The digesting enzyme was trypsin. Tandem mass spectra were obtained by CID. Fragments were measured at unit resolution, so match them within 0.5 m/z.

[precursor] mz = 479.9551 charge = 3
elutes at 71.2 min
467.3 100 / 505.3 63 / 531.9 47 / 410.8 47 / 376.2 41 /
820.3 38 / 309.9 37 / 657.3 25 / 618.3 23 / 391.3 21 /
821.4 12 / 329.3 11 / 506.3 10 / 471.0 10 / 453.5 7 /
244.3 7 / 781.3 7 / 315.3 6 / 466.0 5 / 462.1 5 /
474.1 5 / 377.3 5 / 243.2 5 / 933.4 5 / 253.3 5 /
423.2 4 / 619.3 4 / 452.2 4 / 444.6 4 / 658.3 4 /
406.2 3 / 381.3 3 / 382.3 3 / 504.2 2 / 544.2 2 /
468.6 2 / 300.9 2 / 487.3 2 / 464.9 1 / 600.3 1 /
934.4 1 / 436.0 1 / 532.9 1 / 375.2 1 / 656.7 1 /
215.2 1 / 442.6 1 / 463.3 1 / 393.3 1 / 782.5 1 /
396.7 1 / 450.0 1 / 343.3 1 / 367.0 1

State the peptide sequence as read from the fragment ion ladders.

The neutral mass is 1436.843 Da for the 3+ precursor at m/z 479.9551.

y ladder from the C-terminus, baseline water + proton = 19.018:
y1 376.2: +357.2 = K(+229.16)
y2 505.3: +129.1 = E
y3 618.3: +113.0 = L/I
y4 781.3: +163.0 = Y
From the final y ion to the full peptide (MH+): 656.6 = a stretch of undetermined residues

Beginning at a proton (1.007), read the b ions from the N-terminus:
b2 544.2: +543.2 = a gap that fits Q + W, after taking off the terminal +229.16 (order open)
b3 657.3: +113.1 = L/I
b4 820.3: +163.0 = Y
b5 933.4: +113.1 = L/I
From: last b ion; to: whole peptide (MH+ - H2O); difference: 486.4 = a gap that fits E + K(+229.16) (order open)

What the steps support is [543.2]LYLEK(tmt); they leave the rest open. Mass does not tell L from I, so L stands for either.

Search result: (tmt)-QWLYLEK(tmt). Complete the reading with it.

- (tmt)-QW: calculated 543.301, observed 543.2
The peptide's calculated mass is 1436.843 Da.

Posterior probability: 0.99
Annotation: 467.3 (b5²⁺) | 505.3 (y2) | 531.9 (b6²⁺) | 410.8 (b4²⁺) | 376.2 (y1) | 820.3 (b4) | 309.9 (y3²⁺) | 657.3 (b3) | 618.3 (y3) | 391.3 (y4²⁺) | 821.4 (b4 isotope) | 329.3 (b3²⁺) | 506.3 (y2 isotope) | 781.3 (y4) | 377.3 (y1 isotope) | 933.4 (b5) | 253.3 (y2²⁺) | 619.3 (y3 isotope) | 658.3 (b3 isotope) | 544.2 (b2) | 934.4 (b5 isotope) | 782.5 (y4 isotope)